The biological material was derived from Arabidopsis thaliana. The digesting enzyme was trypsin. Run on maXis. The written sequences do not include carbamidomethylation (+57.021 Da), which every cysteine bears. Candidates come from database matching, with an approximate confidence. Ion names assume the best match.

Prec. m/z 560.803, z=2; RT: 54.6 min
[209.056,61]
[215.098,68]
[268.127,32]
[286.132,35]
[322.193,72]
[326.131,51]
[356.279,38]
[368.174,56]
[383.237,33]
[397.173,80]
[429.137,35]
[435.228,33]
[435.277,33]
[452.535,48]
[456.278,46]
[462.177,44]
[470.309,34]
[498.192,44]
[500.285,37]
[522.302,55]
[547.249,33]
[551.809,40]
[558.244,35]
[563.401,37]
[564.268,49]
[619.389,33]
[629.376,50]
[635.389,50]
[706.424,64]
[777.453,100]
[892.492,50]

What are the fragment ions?
y2 322.193, y3 435.277, y4 522.302, y5 635.389, y6 706.424, y7 777.453, y8 892.492, b3-H2O 326.131, b4-H2O 397.173

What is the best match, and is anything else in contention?
EVDAALSLFR (confidence 99%)

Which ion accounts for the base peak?
The ion y7 gives the peak at m/z 777.453; it corresponds to the last 7 residues (AALSLFR), charge 1+.

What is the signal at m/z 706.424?
The annotation at m/z 706.424 is y6, which stands for the last 6 residues (ALSLFR), charge 1+.

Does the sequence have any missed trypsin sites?
None were missed.

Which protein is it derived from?
Pentatricopeptide repeat-containing protein At1g79490, mitochondrial (EMB2217, Q9SAK0), residues 184 to 193 (shared; other genes: 2).